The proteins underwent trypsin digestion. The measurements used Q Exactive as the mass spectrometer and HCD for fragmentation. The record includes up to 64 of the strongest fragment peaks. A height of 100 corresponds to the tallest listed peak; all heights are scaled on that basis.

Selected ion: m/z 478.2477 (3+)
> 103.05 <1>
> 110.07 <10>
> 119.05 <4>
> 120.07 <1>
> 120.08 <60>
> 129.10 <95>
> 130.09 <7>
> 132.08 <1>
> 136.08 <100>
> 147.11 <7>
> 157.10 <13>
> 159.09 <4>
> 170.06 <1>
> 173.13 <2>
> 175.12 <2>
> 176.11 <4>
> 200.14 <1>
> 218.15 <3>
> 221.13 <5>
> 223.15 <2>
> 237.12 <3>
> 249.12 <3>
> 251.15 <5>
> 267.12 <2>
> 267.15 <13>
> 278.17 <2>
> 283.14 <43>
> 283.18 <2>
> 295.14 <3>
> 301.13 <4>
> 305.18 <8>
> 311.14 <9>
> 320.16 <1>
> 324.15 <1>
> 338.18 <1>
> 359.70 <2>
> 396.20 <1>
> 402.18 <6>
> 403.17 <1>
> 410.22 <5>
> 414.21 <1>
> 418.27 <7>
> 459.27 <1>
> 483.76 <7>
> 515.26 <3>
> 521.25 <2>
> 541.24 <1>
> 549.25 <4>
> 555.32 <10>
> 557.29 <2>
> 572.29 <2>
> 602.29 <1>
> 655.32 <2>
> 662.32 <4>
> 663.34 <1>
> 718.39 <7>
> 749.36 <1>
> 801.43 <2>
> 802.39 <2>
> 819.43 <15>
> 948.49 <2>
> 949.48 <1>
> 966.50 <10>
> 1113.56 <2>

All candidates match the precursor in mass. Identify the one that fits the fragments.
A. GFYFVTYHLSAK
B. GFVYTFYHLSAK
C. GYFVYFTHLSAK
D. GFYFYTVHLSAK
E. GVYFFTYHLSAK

Candidate E: GVYFFTYHLSAK.

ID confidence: high, 99%
Fragment ions: {"110.07": "imm. H", "120.08": "imm. F", "129.10": "a2", "130.09": "y1-NH3", "136.08": "imm. Y", "147.11": "y1", "157.10": "b2", "200.14": "y2-H2O", "218.15": "y2", "221.13": "int FT-CO", "223.15": "int HL-CO", "249.12": "int FT", "251.15": "int HL", "267.15": "int FF-CO", "278.17": "y5^2", "283.14": "int YF-CO", "295.14": "int FF", "301.13": "int YH", "305.18": "y3", "311.14": "int YF", "320.16": "b3", "338.18": "int HLS", "359.70": "y6^2", "402.18": "int TYH", "410.22": "y7^2", "414.21": "int YHL", "418.27": "y4", "483.76": "y8^2", "515.26": "int TYHL", "549.25": "int FTYH", "555.32": "y5", "557.29": "y9^2", "718.39": "y6", "801.43": "y7-H2O", "819.43": "y7", "948.49": "y8-H2O", "949.48": "y8-NH3", "966.50": "y8", "1113.56": "y9"}